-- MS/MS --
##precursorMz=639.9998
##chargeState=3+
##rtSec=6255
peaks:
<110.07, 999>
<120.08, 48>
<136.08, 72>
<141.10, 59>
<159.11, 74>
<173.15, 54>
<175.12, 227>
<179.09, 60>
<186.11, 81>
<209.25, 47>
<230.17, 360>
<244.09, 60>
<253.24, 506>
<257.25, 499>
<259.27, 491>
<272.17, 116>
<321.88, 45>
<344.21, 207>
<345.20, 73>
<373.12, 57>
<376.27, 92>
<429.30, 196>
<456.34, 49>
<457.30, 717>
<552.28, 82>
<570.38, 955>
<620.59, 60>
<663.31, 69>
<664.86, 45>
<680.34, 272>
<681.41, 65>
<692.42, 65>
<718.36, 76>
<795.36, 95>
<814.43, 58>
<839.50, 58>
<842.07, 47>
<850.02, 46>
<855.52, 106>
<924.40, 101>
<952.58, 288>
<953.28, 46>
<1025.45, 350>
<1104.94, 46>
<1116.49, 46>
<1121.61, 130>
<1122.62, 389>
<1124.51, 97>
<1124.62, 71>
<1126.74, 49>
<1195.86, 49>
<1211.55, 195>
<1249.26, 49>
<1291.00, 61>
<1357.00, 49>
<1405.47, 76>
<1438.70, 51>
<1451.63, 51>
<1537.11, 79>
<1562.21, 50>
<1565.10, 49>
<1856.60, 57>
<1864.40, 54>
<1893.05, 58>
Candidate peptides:
  [TMT6plex]-NIIHSVTEDQFTER, probability 99%
Modifications: a TMT 6/10/11-plex tag on the N-terminus; Formula: C80[13C]4H133N22[15N]O28; Calculated monoisotopic mass: 1916.9795 Da; Matched intensity: 51%; Bond coverage: 11 of 13; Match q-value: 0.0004; Precursor neutral mass: 1916.978 Da; Residues whose order the peaks leave open: F11-E13
Ions assigned: 175.12: y(1) | 552.28: y(4) | 680.34: y(5) | 795.36: y(6) | 924.40: y(7) | 1025.45: y(8) | 1124.51: y(9) | 1211.55: y(10) | 344.21: b(1) | 457.30: b(2) | 570.38: b(3) | 663.31: y(5)-17 | 429.30: a(2) | 244.09: int(DQ) | 110.07: imm(H) | 120.08: imm(F) | 230.17: intact tag

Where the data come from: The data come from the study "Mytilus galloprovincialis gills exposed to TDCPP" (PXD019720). The sample originates from Mytilus galloprovincialis. Recorded for this sample: run type: fraction series; material: gills; mixed conditions: control, solvent control (acetone) and TDCPP 10 µg/L at 7 and 28 days; extract: high pH reversed-phase peptide fraction; fraction: fraction 3. Digest: trypsin. What were the spectra measured on? LTQ Orbitrap Elite.